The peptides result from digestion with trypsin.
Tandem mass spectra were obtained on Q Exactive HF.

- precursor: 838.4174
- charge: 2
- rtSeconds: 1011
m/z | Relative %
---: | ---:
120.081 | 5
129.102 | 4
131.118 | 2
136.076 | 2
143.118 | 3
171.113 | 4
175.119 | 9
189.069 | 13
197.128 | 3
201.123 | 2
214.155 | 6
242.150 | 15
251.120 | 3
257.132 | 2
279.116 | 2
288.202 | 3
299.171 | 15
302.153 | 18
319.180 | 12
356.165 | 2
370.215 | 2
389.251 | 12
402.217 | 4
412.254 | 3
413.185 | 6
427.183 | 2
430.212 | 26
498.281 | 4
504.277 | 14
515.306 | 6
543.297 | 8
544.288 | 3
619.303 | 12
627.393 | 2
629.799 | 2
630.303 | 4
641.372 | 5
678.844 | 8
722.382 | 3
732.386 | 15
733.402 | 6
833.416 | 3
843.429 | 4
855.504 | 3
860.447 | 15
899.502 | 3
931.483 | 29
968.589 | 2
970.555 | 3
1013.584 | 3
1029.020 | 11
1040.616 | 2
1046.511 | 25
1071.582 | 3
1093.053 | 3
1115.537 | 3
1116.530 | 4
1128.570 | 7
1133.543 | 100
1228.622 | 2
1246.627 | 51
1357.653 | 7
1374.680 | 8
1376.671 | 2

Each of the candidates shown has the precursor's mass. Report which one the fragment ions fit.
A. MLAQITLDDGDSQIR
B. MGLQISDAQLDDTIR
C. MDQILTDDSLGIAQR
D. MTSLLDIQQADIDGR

B.

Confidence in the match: firm
Peak identities: int. GL-CO = 143.12, int. GL = 171.11, y1 = 175.12, b2 = 189.07, int. IS = 201.12, int. LQ-CO = 214.16, int. LQ = 242.15, y2 = 288.20, int. GLQ = 299.17, b3 = 302.15, y3 = 389.25, a4 = 402.22, int. GLQI = 412.25, b4-NH3 = 413.19, b4 = 430.21, y4 = 504.28, b5 = 543.30, y5 = 619.30, y12-H2O 2+ = 678.84, y6 = 732.39, y7 = 860.45, y8 = 931.48, y9 = 1046.51, y10-H2O = 1115.54, y10 = 1133.54, y11-H2O = 1228.62, y11 = 1246.63, y12-NH3 = 1357.65, y12 = 1374.68